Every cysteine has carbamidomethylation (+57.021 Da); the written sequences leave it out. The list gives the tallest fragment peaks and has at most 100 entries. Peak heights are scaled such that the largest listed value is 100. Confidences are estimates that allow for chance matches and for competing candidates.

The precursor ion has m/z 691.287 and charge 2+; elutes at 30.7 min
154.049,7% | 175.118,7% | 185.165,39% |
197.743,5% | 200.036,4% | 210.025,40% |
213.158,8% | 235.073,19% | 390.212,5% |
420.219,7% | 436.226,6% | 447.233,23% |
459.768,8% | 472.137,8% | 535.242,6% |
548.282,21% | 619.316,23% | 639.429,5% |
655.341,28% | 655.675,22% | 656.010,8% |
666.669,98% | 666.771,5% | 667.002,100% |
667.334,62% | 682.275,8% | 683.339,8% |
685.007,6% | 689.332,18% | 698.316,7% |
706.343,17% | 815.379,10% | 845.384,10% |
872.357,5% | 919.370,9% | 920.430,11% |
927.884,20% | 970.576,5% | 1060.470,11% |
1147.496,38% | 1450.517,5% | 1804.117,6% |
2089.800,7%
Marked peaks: 175.118: y1 +R, 420.219: y4 +SGT, 535.242: y5 +D, 698.316: y6 +Y, 845.384: y7 +F, 1060.470: y10 +GGT, 1147.496: y11 +S, 235.073: b2 +SM[+15.9949], 682.275: precursor-H2O++
Ranked matches:
1. SM[+15.9949]SGGTFYDSGTR, probability 90%
PTMs: oxidation on M2
Theoretical neutral mass: 1380.5616 Da
Bonds covered: 7 of 12
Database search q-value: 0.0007
Source protein: General secretion pathway protein G (hofG, P73704)
Protein positions: 123-135
Taxon: Synechocystis sp.
Measured neutral mass: 1380.559 Da
Residues whose order the peaks leave open: S1-M2, G4-T6, S10-T12

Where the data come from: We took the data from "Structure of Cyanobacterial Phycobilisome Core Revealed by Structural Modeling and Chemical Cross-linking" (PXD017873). Biological source: Synechocystis sp. PCC 6803 substr. GT-S. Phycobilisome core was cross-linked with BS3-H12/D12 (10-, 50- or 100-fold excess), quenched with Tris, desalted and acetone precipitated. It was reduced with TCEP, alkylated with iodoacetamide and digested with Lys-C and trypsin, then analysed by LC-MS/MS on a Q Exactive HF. Sample details: treatment: BS3 chemical cross-linking. Digest: trypsin. The instrument in this experiment was Q Exactive HF.